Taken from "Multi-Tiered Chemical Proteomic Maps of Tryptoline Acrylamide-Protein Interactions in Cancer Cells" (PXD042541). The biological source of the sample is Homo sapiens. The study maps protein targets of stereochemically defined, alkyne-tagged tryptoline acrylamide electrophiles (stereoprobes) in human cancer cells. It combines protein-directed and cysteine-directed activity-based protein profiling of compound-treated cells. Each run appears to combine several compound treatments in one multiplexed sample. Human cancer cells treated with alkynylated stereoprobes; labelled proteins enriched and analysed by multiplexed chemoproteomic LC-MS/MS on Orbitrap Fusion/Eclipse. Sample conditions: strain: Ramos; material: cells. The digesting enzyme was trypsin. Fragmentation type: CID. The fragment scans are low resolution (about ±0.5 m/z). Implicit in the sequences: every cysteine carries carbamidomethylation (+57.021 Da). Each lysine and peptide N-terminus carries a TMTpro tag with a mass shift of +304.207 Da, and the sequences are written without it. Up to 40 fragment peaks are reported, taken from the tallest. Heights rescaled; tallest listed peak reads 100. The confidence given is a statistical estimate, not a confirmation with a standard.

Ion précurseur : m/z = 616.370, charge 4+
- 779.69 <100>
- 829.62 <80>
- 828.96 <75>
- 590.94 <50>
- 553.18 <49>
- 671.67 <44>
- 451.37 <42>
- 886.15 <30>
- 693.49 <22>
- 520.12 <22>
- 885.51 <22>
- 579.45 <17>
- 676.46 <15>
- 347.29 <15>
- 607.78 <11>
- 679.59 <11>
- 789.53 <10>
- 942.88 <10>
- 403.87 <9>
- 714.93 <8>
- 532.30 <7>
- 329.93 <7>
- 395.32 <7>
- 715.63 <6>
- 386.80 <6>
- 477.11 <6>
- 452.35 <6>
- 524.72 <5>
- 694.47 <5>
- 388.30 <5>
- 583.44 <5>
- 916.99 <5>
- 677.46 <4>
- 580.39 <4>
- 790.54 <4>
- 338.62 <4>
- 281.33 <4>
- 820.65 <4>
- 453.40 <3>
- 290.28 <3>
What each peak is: [(451.37, "y1"), (579.45, "y2"), (290.28, "y2^2"), (693.49, "y3"), (347.29, "y3^2"), (403.87, "y4^2"), (679.59, "b9^2"), (714.93, "b10^2"), (779.69, "b11^2"), (828.96, "b12^2"), (885.51, "b13^2"), (942.88, "b14^2"), (676.46, "y3-NH3"), (789.53, "y4-NH3"), (452.35, "y1 isotope"), (580.39, "y2 isotope"), (677.46, "y3-NH3 isotope"), (694.47, "y3 isotope"), (790.54, "y4-NH3 isotope")]
Peptide: RLVALLEEEAEVINQK
Confidence: 0.90
Elemental formula: C97[13C]14H190N24[15N]4O33
Explained intensity: 52%
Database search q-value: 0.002
Neutral mass: 2461.451 Da